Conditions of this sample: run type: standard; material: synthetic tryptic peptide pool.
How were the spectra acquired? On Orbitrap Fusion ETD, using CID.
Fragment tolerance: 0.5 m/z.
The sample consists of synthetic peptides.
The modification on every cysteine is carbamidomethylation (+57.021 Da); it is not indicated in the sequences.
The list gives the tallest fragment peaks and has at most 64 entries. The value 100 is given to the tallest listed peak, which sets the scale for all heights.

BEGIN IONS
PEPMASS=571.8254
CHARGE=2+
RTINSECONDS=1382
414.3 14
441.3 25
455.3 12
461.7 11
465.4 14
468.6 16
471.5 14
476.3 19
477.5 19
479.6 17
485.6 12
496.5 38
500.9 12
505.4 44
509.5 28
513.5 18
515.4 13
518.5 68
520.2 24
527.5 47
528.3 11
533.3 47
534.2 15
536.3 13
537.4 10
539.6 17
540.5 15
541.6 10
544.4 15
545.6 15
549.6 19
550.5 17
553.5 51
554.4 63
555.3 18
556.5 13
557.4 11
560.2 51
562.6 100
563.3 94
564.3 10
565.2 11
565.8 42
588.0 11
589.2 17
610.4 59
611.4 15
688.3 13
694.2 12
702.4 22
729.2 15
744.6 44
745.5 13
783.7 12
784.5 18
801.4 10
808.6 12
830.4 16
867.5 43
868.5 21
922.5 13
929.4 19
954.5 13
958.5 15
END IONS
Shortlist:
1) LAKQPETVSVA (prob. 0.99)
PTMs: none
Calculated mass: 1141.6343 Da
Backbone bonds with an ion: 7 of 10
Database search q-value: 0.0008
Cleavage: one end was not made by the enzyme
Peaks accounted for:
* 476.3 = y5
* 702.4 = y7
* 830.4 = y8
* 958.5 = y9
* 441.3 = b4
* 867.5 = b8
* 954.5 = b9
* 527.5 = b10++
* 562.6 = precursor-H2O++
* 868.5 = b8 13C